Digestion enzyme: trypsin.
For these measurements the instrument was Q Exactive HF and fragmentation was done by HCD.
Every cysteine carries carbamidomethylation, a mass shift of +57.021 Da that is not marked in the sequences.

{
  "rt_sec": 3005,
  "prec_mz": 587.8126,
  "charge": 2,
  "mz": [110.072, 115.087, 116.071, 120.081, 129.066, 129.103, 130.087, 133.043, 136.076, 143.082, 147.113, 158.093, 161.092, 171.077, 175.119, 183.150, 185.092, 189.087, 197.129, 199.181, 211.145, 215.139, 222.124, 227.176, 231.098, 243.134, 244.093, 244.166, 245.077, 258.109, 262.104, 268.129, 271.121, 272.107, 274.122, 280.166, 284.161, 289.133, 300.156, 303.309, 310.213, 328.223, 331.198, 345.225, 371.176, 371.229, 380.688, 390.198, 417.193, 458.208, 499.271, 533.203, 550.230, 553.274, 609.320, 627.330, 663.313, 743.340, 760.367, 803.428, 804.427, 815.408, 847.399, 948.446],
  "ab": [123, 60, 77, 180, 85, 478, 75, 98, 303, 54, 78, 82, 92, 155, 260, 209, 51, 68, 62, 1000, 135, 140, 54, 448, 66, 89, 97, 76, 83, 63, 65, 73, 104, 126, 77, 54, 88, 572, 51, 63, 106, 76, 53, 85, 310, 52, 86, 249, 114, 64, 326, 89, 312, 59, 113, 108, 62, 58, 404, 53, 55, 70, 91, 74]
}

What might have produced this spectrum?
1. ILTSPLCKQD (prob. 99%)

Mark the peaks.
imm. C(cam)	133.043
a2	199.181
b2	227.176
y2-H2O	244.093
y2-NH3	245.077
y2	262.104
b3-H2O	310.213
b3	328.223
PLC internal	371.176
y6++	380.688
y3	390.198
CKQ internal	417.193
SPLC internal	458.208
PLCK internal	499.271
y4-NH3	533.203
y4	550.230
PLCKQ internal	627.330
y5	663.313
y6-NH3	743.340
y6	760.367
y7	847.399
y8	948.446

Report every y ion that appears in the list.
y2, y3, y4, y5, y6, y7 and y8.

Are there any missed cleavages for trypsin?
Number missed: 1, directly after K8.